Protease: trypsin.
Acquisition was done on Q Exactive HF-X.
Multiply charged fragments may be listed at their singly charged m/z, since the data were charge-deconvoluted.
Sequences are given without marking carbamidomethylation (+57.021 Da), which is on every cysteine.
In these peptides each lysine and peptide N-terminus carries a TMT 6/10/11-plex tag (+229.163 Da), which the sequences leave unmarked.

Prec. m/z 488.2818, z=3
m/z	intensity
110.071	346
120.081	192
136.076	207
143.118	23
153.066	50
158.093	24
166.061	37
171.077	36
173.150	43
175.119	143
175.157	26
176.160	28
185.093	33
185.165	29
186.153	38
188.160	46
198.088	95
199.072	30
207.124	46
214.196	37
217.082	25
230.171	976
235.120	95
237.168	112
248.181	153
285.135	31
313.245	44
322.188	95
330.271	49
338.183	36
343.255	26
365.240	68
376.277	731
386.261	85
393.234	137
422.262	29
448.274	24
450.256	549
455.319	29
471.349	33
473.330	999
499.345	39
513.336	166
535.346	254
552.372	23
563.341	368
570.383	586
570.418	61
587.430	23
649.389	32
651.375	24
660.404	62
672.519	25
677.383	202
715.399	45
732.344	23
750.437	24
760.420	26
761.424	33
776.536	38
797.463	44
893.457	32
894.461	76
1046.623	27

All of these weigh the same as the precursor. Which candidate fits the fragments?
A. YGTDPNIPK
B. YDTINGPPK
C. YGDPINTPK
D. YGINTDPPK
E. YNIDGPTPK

D. b and y ions matched to peaks: 5 for A, 6 for B, 5 for C, 9 for D and 4 for E.

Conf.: secure
Marked peaks:
136.076	imm. Y
199.072	TD-18 internal
217.082	TD internal
230.171	intact tag
237.168	y2(2+)
365.240	a1
376.277	y1
393.234	b1
422.262	a2
450.256	b2
455.319	y2-18
473.330	y2
535.346	a3
552.372	y3-18
563.341	b3
570.383	y3
649.389	a4
677.383	b4
760.420	b5-18
893.457	b6